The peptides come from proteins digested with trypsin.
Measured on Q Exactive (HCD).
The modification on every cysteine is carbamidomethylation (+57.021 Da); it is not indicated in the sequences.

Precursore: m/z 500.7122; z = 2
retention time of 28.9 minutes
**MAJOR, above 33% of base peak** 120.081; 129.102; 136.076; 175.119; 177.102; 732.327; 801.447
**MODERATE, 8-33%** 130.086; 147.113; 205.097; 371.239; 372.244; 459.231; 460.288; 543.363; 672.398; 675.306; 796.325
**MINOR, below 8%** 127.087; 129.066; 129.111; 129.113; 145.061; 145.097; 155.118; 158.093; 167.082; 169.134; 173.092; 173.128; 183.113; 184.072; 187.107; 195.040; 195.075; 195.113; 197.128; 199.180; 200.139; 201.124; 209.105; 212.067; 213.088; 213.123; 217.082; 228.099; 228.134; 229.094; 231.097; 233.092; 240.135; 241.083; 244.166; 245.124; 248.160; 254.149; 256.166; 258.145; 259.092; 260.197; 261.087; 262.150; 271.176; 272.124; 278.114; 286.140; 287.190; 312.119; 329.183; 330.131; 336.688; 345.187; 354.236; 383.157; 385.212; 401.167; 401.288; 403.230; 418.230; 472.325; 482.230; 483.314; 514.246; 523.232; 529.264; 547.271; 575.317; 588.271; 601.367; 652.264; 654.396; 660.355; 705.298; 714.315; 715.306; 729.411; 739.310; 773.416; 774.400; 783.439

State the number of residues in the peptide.
9 residues long.

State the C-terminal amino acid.
The residue is arginine (R).

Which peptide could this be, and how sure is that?
GFGSENM(ox)SR
Confidence in the match: 99%

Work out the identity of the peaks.
- 175.119: y1
- 262.150: y2
- 523.232: y4
- 652.264: y5
- 739.310: y6
- 796.325: y7
- 205.097: b2
- 158.093: y1-NH3
- 245.124: y2-NH3
- 345.187: y3-CH4SO
- 459.231: y4-CH4SO
- 588.271: y5-CH4SO
- 675.306: y6-CH4SO
- 732.327: y7-CH4SO
- 177.102: a2
- 120.081: immonium F
- 129.113: immonium R

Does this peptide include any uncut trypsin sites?
No missed sites.

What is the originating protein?
Hydro-lyase, tartrate/fumarate family, alpha subunit (TDE_1520, Q73MI8), residues 147 to 155.

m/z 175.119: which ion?
m/z 175.119 is labelled y1, which refers to the last residue (R), charge 1+.